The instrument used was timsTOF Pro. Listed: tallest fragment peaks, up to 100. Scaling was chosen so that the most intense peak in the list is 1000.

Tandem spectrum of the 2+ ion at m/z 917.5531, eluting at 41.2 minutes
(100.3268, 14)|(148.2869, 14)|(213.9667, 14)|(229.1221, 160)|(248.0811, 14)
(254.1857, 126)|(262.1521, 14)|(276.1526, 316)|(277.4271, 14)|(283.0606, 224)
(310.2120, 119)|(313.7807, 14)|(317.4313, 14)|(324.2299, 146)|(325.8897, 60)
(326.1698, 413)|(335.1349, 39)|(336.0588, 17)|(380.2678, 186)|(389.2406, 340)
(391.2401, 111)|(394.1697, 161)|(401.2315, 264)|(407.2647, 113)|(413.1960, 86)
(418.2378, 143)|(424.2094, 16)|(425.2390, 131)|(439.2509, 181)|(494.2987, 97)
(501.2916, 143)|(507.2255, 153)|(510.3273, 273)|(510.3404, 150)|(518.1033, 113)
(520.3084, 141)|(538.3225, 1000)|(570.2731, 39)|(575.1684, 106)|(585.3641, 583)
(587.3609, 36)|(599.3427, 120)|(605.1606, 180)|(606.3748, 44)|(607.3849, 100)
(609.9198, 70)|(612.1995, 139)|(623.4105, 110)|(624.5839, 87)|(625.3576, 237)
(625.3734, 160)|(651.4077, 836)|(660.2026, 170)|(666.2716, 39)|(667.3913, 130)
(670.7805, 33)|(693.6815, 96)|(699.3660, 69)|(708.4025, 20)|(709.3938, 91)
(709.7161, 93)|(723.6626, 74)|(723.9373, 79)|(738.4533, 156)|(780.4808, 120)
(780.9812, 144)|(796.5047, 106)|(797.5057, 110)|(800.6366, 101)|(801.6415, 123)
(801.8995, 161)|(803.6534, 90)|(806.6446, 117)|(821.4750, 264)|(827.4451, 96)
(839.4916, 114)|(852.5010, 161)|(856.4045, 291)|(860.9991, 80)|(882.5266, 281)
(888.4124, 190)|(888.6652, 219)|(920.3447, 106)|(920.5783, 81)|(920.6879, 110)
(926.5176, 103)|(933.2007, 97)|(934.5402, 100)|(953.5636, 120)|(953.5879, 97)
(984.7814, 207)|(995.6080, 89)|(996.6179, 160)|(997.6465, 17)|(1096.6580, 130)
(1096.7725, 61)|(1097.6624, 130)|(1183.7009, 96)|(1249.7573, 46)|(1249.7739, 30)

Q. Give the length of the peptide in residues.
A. Residue count: 17.

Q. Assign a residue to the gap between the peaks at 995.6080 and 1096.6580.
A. Spacing 101.0500 -> threonine (T), residue mass 101.0477.

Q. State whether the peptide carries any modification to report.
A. No, none.

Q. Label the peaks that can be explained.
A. 276.1526 is y2+; 310.2120 is int(LPV); 324.2299 is b3+; 326.1698 is int(PLD); 389.2406 is y3+; 407.2647 is int(PLPV); 425.2390 is int(PLDV); 439.2509 is b4+; 510.3273 is a5+; 520.3084 is b5-H2O+; 538.3225 is b5+; 585.3641 is y5+; 623.4105 is a6+; 625.3576 is int(PLDVIS); 651.4077 is b6+; 738.4533 is b7+; 821.4750 is b8-H2O+; 839.4916 is b8+; 852.5010 is y16-NH3++; 860.9991 is y16++; 882.5266 is y8+; 995.6080 is y9+; 1096.6580 is y10+; 1097.6624 is y10+ 13C; 1183.7009 is y11+; 1249.7573 is b12+

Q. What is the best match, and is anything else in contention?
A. LPLDVISTISPLPVIKE, very high, 99%

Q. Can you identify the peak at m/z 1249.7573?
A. Peak m/z 1249.7573 -> b12+: the first 12 residues (LPLDVISTISPL), charge 1+.

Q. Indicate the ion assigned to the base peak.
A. m/z 538.3225 is b5+: the first 5 residues (LPLDV), charge 1+.